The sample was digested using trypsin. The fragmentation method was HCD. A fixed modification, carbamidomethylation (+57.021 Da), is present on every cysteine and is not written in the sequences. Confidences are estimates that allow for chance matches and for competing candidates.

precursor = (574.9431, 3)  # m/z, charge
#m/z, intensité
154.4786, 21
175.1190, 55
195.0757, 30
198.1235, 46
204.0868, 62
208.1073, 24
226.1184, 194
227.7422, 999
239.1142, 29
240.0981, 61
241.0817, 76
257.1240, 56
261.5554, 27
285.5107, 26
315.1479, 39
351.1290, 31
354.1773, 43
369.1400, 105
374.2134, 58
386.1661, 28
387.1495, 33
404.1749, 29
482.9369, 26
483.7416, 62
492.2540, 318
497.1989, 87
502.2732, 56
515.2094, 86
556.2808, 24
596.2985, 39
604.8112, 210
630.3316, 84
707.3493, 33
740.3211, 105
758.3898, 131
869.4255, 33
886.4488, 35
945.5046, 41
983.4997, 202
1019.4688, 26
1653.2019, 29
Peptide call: EEQQPQPQQQQAQR
Estimated confidence: very strong, 99%
Alternatives: none
Modifications: none
Mass error: -0.4 ppm
Backbone bonds with an ion: 10 of 13
Measured neutral mass: 1721.807 Da
Residues the ladder does not order: E1-Q3, A12-Q13
Peak labels:
| m/z | ion |
|---|---|
| 175.12 | y1 |
| 374.21 | y3 |
| 502.27 | y4 |
| 630.33 | y5 |
| 758.39 | y6 |
| 886.45 | y7 |
| 983.50 | y8 |
| 492.25 | y8++ |
| 556.28 | y9++ |
| 604.81 | y10++ |
| 387.15 | b3 |
| 515.21 | b4 |
| 740.32 | b6 |
| 869.43 | y7-NH3 |
| 483.74 | y8-NH3++ |
| 596.30 | y10-NH3++ |
| 241.08 | b2-H2O |
| 369.14 | b3-H2O |
| 497.20 | b4-H2O |
| 198.12 | int. QP-CO |
| 226.12 | int. QP |
| 257.12 | int. QQ |
| 354.18 | int. QQP |
| 386.17 | int. EQQ |
| 707.35 | int. PQPQQQ |